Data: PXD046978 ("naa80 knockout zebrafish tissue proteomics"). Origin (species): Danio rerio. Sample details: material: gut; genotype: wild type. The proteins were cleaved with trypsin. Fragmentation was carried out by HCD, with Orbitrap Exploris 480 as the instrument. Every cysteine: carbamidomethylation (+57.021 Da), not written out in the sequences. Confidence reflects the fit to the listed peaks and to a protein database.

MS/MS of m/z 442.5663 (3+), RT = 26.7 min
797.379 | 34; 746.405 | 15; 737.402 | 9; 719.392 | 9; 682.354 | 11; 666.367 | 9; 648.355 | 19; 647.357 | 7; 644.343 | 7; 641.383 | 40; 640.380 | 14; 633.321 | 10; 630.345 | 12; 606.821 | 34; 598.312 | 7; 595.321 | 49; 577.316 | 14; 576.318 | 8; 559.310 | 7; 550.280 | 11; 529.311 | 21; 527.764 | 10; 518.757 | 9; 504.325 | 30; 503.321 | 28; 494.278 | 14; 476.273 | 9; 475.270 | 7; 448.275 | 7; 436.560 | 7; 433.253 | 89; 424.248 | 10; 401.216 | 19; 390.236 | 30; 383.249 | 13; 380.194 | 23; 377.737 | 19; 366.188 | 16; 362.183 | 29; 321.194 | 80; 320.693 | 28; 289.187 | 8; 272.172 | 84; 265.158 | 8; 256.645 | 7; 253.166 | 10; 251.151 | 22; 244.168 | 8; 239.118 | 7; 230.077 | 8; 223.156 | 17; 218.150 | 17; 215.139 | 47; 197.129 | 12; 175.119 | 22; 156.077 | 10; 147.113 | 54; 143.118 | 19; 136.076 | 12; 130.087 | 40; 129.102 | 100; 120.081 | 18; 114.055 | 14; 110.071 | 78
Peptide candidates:
1. (ac)-ALRPDSDKEPR (prob. 99%)
Modified residues: acetylation on the N-terminus
Molecular formula: C55H92N18O20
Calculated monoisotopic mass: 1324.6735 Da
Error: +2.7 ppm
Matched intensity: 27%
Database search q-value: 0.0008
Measured neutral mass: 1324.677 Da
Order not fixed by the main ion series: R3-D5
Fragment annotation:
* 114.06 = b1
* 175.12 = y1
* 256.65 = y4-NH3++
* 265.16 = y4++
* 272.17 = y2
* 366.19 = y6++
* 401.22 = y3
* 436.56 = parent-H2O+++
* 518.76 = b9-H2O++
* 527.76 = b9++
* 529.31 = y4
* 550.28 = y9++
* 577.32 = b5-H2O
* 595.32 = b5
* 598.31 = y10-NH3++
* 606.82 = y10++
* 644.34 = y5
* 682.35 = b6
* 797.38 = b7
Likely also present: ELHITAAK [z=2] - y1 147.11, y2 218.15, y3 289.19, b3 380.19, y4 390.24, y5 503.32, y6 640.38